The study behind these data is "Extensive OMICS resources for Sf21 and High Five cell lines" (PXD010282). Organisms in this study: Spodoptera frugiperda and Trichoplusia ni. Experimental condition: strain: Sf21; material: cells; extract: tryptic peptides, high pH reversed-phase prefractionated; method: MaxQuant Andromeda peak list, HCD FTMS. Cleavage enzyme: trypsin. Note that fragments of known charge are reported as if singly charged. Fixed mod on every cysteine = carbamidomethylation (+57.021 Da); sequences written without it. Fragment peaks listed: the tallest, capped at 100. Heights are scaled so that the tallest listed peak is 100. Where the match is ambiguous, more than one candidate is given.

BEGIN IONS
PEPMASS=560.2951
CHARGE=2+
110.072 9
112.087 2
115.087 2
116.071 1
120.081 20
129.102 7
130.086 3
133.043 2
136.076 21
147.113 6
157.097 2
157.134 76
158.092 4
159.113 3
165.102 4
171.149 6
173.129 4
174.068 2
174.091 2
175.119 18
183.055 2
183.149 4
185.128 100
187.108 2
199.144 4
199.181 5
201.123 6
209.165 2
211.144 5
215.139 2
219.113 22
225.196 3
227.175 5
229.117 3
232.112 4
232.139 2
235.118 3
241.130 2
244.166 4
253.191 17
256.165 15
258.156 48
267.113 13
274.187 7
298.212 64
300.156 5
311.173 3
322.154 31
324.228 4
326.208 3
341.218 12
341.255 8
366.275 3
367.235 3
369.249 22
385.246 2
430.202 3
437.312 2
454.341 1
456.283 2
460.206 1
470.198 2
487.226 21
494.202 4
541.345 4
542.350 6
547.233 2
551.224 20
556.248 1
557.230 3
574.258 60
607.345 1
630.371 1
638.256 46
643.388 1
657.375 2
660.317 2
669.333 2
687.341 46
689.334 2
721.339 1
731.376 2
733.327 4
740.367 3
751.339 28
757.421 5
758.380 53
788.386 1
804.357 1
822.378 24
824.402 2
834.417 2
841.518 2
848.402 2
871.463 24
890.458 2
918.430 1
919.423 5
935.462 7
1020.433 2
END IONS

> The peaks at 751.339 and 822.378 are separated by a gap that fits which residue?
The observed gap, 71.039, agrees with the residue mass of alanine (A), 71.037.

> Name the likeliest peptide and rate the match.
ALLALSGGDM[+15.9949]R 99%

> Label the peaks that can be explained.
b2 = 185.128, a2 = 157.134, b3 = 298.212, y6-CH4SO = 574.258, y8-CH4SO = 758.380, y2-CH4SO = 258.156, y6 = 638.256, y7-CH4SO = 687.341, y2 = 322.154, y7 = 751.339, y9-CH4SO = 871.463, y8 = 822.378, b4 = 369.249, y5-CH4SO = 487.226, y5 = 551.224, y1 = 175.119, y5-H2O 2+ = 267.113, a4 = 341.255, y9 = 935.462, internal LS = 201.123, internal LL-CO = 199.181, internal LL = 227.175, y7-H2O = 733.327, y1-NH3 = 158.092, y4 = 494.202, internal LS-CO = 173.129, y4-CH4SO = 430.202, immonium R-NH3 = 112.087, internal LALS = 385.246, y9-NH3 = 918.430

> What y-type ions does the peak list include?
y1, y2, y4, y5, y6, y7, y8 and y9.

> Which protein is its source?
Activator 1 subunit 5 (SFRICE_006172, A0A2H1V515, Spodoptera frugiperda), residues 315 to 325 (shared; other genes: 2).